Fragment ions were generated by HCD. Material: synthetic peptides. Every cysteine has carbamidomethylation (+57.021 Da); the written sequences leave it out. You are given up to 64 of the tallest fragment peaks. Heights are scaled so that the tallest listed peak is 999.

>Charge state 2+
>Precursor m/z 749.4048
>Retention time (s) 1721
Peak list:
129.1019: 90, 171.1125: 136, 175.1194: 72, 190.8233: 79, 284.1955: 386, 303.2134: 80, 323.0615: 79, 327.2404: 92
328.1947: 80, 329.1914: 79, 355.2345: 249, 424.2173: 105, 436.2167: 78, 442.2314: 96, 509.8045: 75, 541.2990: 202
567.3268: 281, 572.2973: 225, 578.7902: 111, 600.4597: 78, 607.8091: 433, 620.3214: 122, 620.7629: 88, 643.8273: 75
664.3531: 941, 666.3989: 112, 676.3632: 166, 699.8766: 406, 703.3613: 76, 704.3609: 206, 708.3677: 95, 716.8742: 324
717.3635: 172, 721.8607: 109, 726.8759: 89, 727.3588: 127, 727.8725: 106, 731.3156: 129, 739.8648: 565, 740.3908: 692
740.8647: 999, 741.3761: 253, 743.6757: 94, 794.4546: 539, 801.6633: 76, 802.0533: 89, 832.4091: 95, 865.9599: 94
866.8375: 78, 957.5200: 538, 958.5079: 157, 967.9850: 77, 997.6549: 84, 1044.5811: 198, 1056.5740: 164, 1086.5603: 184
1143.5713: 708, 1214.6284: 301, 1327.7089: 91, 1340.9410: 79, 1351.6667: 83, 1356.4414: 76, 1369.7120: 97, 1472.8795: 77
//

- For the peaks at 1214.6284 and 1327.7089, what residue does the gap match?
  With a residue mass of 113.0841, leucine or isoleucine (L/I) matches the gap of 113.0805.

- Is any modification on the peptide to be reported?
  No.

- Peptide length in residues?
  14 residues in total.

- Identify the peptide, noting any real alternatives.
  VALAGEYGAVTYRK
Confidence in the match: confident, 99%

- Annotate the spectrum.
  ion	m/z
y1-H2O	129.10
b2	171.11
b3	284.20
y2	303.21
a4	327.24
b4	355.23
b6	541.30
y4	567.33
y10^2	572.30
y11^2	607.81
y12^2	664.35
y5	666.40
b13^2	676.36
y13^2	699.88
b7	704.36
prec-H2O^2	740.39
y7	794.45
b9	832.41
y8	957.52
y9	1086.56
y10	1143.57
y11	1214.63
y12	1327.71